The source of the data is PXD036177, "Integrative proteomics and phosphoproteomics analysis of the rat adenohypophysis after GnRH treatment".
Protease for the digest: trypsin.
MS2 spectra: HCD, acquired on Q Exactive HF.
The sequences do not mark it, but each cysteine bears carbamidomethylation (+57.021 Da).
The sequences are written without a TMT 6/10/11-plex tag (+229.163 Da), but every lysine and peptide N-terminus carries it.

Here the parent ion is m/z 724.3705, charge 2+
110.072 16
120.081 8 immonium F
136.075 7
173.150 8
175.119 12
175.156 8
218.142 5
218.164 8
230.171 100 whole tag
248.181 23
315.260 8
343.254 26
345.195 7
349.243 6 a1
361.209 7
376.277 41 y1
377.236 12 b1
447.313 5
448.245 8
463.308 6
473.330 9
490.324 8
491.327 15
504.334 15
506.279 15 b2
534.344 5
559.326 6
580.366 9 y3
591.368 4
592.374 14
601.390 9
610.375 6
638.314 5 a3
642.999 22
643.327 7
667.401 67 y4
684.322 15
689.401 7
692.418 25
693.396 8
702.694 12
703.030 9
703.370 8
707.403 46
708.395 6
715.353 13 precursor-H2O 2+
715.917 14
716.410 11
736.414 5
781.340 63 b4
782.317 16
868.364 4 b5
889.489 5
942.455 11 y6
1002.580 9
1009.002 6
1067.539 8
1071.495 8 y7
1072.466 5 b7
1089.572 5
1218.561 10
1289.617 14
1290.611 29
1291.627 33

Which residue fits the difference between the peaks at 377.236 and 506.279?
The distance between the peaks is 129.043, which fits the residue mass of glutamate (E), 129.043.

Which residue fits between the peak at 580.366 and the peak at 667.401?
The match is serine (S): gap 87.035, residue mass 87.032.

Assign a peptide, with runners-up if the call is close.
FECN(+0.98)SGFK
Reliability: 95%